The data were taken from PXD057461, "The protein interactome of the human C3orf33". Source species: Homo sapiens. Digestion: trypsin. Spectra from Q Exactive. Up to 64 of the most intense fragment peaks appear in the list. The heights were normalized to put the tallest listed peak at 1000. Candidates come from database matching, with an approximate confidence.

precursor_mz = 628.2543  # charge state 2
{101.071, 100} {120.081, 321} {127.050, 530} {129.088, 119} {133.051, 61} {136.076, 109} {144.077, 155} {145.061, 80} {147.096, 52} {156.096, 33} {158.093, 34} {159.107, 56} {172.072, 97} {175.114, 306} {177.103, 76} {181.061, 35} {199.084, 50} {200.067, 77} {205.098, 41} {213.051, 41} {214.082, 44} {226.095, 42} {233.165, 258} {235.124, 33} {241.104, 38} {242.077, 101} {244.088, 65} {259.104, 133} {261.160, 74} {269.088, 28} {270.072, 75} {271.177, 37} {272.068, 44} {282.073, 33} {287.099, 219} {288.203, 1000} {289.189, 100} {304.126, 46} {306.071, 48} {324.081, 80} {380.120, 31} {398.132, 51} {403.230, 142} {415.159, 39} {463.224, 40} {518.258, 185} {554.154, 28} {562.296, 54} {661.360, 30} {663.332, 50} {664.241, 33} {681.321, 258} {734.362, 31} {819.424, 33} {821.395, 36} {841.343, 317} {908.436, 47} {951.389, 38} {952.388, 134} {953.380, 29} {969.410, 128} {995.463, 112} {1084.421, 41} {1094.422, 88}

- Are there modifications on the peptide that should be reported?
  Yes. What should be reported: carbamidomethylation on the N-terminus and carbamidomethylation on C4.

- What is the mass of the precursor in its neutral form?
  Subtract 1.00728 from the m/z and multiply the result by 2: 1254.494 Da.

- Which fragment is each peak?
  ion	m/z
y2	288.203
y3	403.230
y4	518.258
y5	681.321
y6	841.343
y7	969.410
b1	172.072
b2	287.099
b3	415.159
y1-NH3	158.093
y2-NH3	271.177
y7-NH3	952.388
b2-H2O	269.088
b2-NH3	270.072
b3-NH3	398.132
a1	144.077
a2	259.104
int(C[Carbamidomethyl]YDD)	554.154
immonium Q	101.071
immonium Y	136.076

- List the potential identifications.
  [Carbamidomethyl]-NDQC[Carbamidomethyl]YDDIR
Probability: 85%

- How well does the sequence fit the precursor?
  Calc. m/z 628.2540, error +0.4 ppm.